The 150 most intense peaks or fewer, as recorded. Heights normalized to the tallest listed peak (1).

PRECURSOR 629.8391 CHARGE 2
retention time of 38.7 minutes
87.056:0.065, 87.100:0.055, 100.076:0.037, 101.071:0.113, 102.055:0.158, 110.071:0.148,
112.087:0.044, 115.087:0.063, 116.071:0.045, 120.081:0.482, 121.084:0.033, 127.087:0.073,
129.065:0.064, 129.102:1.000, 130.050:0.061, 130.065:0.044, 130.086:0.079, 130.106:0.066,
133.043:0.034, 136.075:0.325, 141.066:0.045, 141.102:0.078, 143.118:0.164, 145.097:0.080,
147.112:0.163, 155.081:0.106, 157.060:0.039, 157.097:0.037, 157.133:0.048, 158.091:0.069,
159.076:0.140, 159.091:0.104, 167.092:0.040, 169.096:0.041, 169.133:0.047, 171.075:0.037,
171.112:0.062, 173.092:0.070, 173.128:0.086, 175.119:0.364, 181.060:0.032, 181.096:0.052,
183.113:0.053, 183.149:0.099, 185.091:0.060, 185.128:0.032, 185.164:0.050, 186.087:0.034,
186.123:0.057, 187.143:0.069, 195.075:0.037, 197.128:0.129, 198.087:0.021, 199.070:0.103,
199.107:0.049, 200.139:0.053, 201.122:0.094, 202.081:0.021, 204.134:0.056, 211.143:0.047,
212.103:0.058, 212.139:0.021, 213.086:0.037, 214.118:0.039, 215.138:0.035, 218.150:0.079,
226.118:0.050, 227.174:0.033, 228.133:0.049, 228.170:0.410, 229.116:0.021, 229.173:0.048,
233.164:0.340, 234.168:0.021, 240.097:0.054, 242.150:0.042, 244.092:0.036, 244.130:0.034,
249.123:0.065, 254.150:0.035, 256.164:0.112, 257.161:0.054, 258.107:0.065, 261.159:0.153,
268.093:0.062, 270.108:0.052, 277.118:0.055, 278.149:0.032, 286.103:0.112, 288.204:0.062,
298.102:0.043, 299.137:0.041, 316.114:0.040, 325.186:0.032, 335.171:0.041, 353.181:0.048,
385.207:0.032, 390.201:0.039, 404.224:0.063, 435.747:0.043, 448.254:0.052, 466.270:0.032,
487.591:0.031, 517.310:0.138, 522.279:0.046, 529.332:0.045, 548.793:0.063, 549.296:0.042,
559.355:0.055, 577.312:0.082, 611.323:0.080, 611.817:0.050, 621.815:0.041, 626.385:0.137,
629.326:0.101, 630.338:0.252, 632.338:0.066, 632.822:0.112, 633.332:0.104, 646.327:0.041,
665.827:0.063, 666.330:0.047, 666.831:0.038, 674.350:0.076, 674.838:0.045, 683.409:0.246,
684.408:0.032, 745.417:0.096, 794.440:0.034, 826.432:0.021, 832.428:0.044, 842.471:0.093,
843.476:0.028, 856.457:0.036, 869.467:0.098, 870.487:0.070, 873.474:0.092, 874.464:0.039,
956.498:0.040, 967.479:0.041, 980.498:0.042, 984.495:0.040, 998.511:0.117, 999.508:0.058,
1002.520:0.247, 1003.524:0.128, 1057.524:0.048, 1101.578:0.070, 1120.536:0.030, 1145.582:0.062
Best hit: IFEE[+57.0215]GPPTIAK - 85%; alternatively IFE[+57.0215]EGPPTIAK - 5%
The doubt is over which residue is modified.
Chemical formula: C58H91N13O18
Monoisotopic mass: 1257.6605 Da
Precursor mass error: +2.5 ppm
Bond coverage: 8 of 10
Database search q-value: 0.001
Source protein: Acetyl-coa carboxylase (ACC1, B7G7S4)
Location: 362-372
Protein's organism: Phaeodactylum tricornutum
Measured neutral mass: 1257.664 Da
What each peak is under the best match: [(129.102, "y1-H2O"), (120.081, "imm F"), (233.164, "a2"), (683.409, "y7"), (147.112, "y1"), (102.055, "imm E"), (261.159, "b2"), (626.385, "y6"), (998.511, "y9"), (256.164, "y5-H2O(2+)"), (869.467, "y8"), (201.122, "y2-NH3"), (130.086, "y1-NH3"), (218.150, "y2"), (1145.582, "y10"), (999.508, "y9 iso1"), (200.139, "y2-H2O"), (353.181, "int GPPT"), (529.332, "y5"), (980.498, "y9-H2O"), (390.201, "b3"), (121.084, "imm F iso1"), (684.408, "y7 iso1"), (234.168, "a2 iso1")]

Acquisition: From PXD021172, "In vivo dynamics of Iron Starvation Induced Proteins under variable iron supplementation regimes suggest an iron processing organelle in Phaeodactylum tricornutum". Organism: Phaeodactylum tricornutum. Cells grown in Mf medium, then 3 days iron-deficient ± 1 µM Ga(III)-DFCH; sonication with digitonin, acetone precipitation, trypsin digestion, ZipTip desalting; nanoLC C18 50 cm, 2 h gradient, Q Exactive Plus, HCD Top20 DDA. Conditions of this sample: material: cells. The digestion used trypsin. Data were collected on Q Exactive Plus.